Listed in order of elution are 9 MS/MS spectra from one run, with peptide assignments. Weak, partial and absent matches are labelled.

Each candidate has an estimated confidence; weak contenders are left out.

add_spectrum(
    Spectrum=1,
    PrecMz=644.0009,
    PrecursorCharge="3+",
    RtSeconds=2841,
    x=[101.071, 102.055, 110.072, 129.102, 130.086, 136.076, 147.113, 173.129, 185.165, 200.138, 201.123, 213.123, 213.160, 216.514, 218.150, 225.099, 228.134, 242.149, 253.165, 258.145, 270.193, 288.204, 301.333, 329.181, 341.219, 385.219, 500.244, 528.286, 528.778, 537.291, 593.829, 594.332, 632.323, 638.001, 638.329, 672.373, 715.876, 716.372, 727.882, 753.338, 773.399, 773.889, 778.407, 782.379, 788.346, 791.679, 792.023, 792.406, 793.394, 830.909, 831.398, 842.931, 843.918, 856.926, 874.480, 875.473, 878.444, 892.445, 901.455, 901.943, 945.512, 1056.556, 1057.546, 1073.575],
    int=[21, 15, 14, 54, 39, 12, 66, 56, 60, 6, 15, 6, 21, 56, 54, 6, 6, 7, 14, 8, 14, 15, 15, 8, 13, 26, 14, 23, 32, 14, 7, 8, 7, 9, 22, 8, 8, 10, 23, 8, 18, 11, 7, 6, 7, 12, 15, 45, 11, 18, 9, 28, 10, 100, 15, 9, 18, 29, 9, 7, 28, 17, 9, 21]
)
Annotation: 147.113 -> y1, 218.150 -> y2, 715.876 -> y12 2+, 773.399 -> y13 2+, 830.909 -> y14 2+, 270.193 -> b2, 385.219 -> b3, 500.244 -> b4, 727.882 -> b12 2+, 792.406 -> b13 2+, 856.926 -> b14 2+, 892.445 -> b15 2+, 129.102 -> y1-H2O, 130.086 -> y1-NH3, 200.138 -> y2-H2O, 201.123 -> y2-NH3, 329.181 -> y3-H2O, 253.165 -> b2-NH3, 638.001 -> precursor-H2O 3+, 638.329 -> precursor-NH3 3+, 242.149 -> internal LQ, 101.071 -> imm. Q, 102.055 -> imm. E, 716.372 -> y12 2+ isotope
Peptide candidates:
* LRN[Deamidated]DVERLQLSEEEAK (probable)
Error: +0.3 ppm
Share of listed intensity explained: 50%
Bond coverage: 7 of 15
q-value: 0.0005

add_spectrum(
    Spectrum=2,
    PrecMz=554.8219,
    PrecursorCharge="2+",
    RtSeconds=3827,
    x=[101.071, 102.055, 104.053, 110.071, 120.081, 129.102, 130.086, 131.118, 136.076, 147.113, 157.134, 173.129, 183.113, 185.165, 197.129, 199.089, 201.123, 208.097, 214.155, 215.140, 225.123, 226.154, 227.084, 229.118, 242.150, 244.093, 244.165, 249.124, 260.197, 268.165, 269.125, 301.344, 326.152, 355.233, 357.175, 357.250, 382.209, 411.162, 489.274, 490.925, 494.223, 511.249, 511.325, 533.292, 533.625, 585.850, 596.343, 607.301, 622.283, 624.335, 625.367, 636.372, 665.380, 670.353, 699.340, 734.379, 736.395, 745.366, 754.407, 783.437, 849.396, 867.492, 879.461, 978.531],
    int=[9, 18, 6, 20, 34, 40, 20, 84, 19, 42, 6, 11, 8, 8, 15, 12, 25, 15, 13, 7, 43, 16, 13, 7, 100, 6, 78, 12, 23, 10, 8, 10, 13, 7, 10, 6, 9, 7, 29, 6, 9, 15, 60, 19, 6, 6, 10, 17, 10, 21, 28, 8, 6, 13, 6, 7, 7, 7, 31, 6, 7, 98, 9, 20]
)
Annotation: 147.113 -> y1, 244.165 -> y2, 357.250 -> y3, 511.325 -> y5, 625.367 -> y6, 754.407 -> y7, 867.492 -> y8, 242.150 -> b2, 355.233 -> b3, 129.102 -> y1-H2O, 130.086 -> y1-NH3, 226.154 -> y2-H2O, 736.395 -> y7-H2O, 978.531 -> y9-NH3, 489.274 -> y9-H2O 2+, 225.123 -> b2-NH3, 734.379 -> b7-H2O, 214.155 -> a2, 244.093 -> internal EN, 268.165 -> internal PGL, 269.125 -> internal NPG, 357.175 -> internal LEN, 382.209 -> internal NPGL, 101.071 -> imm. Q, 102.055 -> imm. E
Peptide candidates:
* LQLENPGLPK (secure)
Error: +0.4 ppm
Share of listed intensity explained: 57%
Bond coverage: 7 of 9
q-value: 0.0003

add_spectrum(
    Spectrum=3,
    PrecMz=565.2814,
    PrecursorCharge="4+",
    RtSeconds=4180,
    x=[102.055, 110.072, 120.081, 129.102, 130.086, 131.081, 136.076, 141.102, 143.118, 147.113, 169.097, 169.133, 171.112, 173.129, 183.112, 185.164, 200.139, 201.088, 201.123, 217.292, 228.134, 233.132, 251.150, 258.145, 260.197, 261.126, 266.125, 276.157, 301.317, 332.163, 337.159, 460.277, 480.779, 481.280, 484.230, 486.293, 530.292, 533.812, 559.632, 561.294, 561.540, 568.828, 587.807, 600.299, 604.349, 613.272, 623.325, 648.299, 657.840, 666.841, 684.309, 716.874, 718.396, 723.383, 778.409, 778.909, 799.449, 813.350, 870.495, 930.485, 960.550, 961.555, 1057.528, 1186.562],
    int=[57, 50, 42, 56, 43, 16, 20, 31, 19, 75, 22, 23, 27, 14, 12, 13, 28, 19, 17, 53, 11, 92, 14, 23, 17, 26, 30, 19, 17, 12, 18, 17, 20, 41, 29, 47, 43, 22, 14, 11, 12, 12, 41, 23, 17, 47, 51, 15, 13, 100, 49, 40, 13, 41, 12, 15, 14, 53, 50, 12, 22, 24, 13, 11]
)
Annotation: 147.113 -> y1, 276.157 -> y2, 460.277 -> y4, 530.292 -> y9 2+, 587.807 -> y10 2+, 623.325 -> y11 2+, 666.841 -> y12 2+, 723.383 -> y13 2+, 266.125 -> b2, 337.159 -> b3, 484.230 -> b4, 613.272 -> b5, 684.309 -> b6, 813.350 -> b7, 129.102 -> y1-H2O, 130.086 -> y1-NH3, 258.145 -> y2-H2O, 657.840 -> y12-H2O 2+, 173.129 -> internal LS-CO, 183.112 -> internal LS-H2O, 201.088 -> internal EA, 201.123 -> internal LS, 102.055 -> imm. E, 110.072 -> imm. H, 120.081 -> imm. F
Peptide candidates:
* HQAFEAELSAN[Deamidated]QSRIDALEK (secure)
Error: -0.4 ppm
Share of listed intensity explained: 51%
Bond coverage: 13 of 19
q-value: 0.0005

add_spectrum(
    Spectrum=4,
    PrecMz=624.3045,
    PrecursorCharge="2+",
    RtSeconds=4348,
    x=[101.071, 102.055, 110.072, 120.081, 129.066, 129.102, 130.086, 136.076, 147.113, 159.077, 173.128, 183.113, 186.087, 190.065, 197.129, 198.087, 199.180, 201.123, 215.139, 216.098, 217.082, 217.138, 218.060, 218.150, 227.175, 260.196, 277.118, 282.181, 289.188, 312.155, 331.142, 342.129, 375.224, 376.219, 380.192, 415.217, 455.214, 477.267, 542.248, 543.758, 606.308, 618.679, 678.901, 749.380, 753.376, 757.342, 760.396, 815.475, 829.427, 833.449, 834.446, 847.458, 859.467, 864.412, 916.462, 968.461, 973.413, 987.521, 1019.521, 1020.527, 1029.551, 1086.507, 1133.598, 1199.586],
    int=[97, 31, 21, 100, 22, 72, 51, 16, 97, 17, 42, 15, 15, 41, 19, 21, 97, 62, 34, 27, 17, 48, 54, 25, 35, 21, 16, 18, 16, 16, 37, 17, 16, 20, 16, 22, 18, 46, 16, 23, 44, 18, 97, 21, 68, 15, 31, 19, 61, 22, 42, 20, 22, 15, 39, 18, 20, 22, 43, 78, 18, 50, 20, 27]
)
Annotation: 147.113 -> y1, 375.224 -> y3, 829.427 -> y7, 415.217 -> y7 2+, 916.462 -> y8, 1029.551 -> y9, 218.060 -> b2, 331.142 -> b3, 129.102 -> y1-H2O, 130.086 -> y1-NH3, 190.065 -> a2, 102.055 -> imm. E
Peptide candidates:
* NCLSPEDIIDK via the M+1 peak (secure)
Share of listed intensity explained: 24%
Bond coverage: 5 of 10
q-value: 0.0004

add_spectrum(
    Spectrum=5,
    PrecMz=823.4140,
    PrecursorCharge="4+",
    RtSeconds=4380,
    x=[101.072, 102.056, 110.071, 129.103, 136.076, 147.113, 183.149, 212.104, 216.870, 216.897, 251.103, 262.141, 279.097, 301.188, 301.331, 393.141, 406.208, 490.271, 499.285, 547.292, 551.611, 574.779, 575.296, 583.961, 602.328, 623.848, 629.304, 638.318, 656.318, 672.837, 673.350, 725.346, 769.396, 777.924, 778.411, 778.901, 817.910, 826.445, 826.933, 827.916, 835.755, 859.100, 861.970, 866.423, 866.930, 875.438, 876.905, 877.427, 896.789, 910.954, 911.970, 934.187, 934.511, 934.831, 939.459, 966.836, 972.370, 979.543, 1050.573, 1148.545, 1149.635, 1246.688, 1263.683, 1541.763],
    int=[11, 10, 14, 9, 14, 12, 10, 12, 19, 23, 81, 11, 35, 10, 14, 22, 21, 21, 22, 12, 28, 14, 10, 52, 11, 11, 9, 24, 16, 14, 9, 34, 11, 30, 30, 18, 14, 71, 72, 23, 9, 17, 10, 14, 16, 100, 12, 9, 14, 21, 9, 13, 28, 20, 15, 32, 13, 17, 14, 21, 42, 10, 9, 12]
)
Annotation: 147.113 -> y1, 301.188 -> y3, 499.285 -> y5, 1148.545 -> y10, 574.779 -> y10 2+, 672.837 -> y12 2+, 551.611 -> y15 3+, 875.438 -> y16 2+, 583.961 -> y16 3+, 910.954 -> y17 2+, 859.100 -> y24 3+, 896.789 -> y25 3+, 966.836 -> y27 3+, 279.097 -> b2, 393.141 -> b3, 1541.763 -> b14, 129.103 -> y1-H2O, 1050.573 -> y10-H3PO4, 1149.635 -> y11-H3PO4, 1246.688 -> y12-H3PO4, 623.848 -> y12-H3PO4 2+, 777.924 -> y15-H3PO4 2+, 817.910 -> y15-H2O 2+, 826.445 -> y16-H3PO4 2+, 866.423 -> y16-H2O 2+, 866.930 -> y16-NH3 2+, 861.970 -> y17-H3PO4 2+, 769.396 -> b7-H2O, 251.103 -> a2, 212.104 -> internal NP, 406.208 -> internal PPPN, 602.328 -> internal PPPNPV, 101.072 -> imm. Q, 136.076 -> imm. Y
Peptide candidates:
* DYNPLLARQGQDVAPPPNPVPQRTS[Phospho]PTGPK (favoured)
* DYNPLLARQGQDVAPPPNPVPQRT[Phospho]SPTGPK (outside chance)
Same sequence; the site is what is uncertain.

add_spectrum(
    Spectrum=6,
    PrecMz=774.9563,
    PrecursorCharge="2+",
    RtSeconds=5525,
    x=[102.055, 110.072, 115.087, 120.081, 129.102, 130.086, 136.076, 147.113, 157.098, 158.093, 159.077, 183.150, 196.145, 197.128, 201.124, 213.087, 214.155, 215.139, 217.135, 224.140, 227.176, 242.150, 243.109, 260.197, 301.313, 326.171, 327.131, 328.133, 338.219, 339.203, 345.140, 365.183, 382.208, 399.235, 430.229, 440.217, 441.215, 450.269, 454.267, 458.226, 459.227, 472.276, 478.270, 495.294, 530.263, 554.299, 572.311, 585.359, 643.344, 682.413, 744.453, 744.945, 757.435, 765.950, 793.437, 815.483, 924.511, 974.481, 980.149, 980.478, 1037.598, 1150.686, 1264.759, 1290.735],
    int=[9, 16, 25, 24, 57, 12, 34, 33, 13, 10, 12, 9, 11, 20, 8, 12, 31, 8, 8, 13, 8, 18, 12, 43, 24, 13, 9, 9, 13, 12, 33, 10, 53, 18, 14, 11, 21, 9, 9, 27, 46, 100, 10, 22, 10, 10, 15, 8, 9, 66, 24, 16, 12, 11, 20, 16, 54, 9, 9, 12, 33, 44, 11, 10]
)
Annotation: 147.113 -> y1, 260.197 -> y2, 472.276 -> y4, 585.359 -> y5, 682.413 -> y6, 924.511 -> y8, 1037.598 -> y9, 1150.686 -> y10, 242.150 -> b2, 399.235 -> b3, 129.102 -> y1-H2O, 130.086 -> y1-NH3, 454.267 -> y4-H2O, 793.437 -> y7-NH3, 1290.735 -> y11-NH3, 224.140 -> b2-H2O, 382.208 -> b3-NH3, 495.294 -> b4-NH3, 214.155 -> a2, 765.950 -> precursor-H2O 2+, 213.087 -> internal PD, 227.176 -> internal LI, 243.109 -> internal NQ, 326.171 -> internal LPD, 339.203 -> internal QPL
Peptide candidates:
* QLR[Deamidated]LINQPLPDLK (probable)
Error: -3.5 ppm
Share of listed intensity explained: 55%
Bond coverage: 9 of 12
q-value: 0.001

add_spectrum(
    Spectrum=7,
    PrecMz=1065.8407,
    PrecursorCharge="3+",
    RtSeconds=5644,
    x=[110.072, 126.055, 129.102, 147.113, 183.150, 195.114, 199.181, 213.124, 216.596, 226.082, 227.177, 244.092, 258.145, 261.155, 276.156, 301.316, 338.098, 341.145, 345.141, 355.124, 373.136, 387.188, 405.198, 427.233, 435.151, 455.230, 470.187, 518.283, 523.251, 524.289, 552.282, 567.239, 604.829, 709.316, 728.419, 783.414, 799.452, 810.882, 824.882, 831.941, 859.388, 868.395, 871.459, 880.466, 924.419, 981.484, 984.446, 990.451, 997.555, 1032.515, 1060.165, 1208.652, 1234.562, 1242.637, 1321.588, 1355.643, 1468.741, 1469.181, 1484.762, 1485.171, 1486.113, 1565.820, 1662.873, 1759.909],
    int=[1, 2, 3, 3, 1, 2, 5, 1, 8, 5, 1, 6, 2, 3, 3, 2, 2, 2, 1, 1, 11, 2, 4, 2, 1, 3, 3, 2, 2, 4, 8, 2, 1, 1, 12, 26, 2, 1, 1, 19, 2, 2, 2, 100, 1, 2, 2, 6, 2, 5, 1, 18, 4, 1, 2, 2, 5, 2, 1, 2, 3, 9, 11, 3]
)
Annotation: 147.113 -> y1, 261.155 -> y2, 523.251 -> y4, 709.316 -> y6, 1234.562 -> y11, 1321.588 -> y12, 1485.171 -> y24 2+, 990.451 -> y24 3+, 227.177 -> b2, 981.484 -> b15 2+, 129.102 -> y1-H2O, 199.181 -> a2, 1060.165 -> precursor-NH3 3+, 110.072 -> imm. H
Peptide candidates:
* LLPLEEYYRFHEFHSPALEDADFDNK (probable)
Error: +0.5 ppm
Share of listed intensity explained: 10%
Bond coverage: 7 of 25
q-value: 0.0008

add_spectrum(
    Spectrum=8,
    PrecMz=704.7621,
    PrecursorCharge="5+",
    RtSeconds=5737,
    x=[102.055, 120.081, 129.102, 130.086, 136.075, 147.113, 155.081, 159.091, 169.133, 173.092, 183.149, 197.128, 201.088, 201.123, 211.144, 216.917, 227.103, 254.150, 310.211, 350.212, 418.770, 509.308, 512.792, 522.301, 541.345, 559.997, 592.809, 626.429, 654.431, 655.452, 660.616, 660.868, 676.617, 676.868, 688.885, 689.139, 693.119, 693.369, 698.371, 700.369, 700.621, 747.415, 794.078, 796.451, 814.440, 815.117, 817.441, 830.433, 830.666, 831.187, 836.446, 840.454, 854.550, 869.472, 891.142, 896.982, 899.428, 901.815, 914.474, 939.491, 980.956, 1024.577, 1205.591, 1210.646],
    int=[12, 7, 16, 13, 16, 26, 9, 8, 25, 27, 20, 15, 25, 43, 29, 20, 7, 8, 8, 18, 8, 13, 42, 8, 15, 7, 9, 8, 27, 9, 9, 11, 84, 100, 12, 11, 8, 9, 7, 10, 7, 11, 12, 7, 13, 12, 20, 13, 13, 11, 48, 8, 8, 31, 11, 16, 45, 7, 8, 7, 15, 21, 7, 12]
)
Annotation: 147.113 -> y1, 794.078 -> y20 3+, 201.088 -> b2, 129.102 -> y1-H2O, 130.086 -> y1-NH3, 173.092 -> a2, 102.055 -> imm. E, 120.081 -> imm. F, 159.091 -> imm. W
Peptide candidates:
* AEADLVRGTPEPFLAQARLAWEAQQAHFHMK via the M+1 peak (uncertain)

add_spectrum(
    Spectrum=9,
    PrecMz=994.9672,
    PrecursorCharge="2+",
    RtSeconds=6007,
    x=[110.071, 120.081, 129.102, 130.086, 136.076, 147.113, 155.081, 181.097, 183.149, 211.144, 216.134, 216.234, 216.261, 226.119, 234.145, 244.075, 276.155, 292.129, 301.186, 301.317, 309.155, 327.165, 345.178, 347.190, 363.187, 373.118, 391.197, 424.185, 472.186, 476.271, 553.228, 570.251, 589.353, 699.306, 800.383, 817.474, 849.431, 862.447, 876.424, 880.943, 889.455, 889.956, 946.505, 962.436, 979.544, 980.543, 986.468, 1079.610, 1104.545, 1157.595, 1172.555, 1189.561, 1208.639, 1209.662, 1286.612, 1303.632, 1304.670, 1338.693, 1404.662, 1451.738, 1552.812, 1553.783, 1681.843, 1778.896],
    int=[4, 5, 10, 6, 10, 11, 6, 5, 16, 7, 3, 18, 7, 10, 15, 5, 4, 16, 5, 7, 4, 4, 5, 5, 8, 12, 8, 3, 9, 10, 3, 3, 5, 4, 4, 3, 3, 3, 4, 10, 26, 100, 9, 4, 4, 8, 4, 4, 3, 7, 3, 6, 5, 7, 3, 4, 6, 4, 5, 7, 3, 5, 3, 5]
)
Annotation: 147.113 -> y1, 276.155 -> y2, 363.187 -> y3, 1104.545 -> y9, 472.186 -> b4, 699.306 -> b6, 129.102 -> y1-H2O, 130.086 -> y1-NH3, 345.178 -> y3-H2O
Peptide candidates:
* NMEPNINARTSWPNSEK via the M+1 peak (uncertain)

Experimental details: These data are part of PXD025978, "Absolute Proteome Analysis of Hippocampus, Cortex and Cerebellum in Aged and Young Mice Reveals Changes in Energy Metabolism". The sample originates from Mus musculus. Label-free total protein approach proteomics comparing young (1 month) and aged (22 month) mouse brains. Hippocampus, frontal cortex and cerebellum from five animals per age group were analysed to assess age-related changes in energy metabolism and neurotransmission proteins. Sample conditions: strain: C57BL/10J; extract: SDS lysate, MED FASP LysC and trypsin digest. Digested with trypsin. Which instrument and fragmentation? Q Exactive HF and HCD.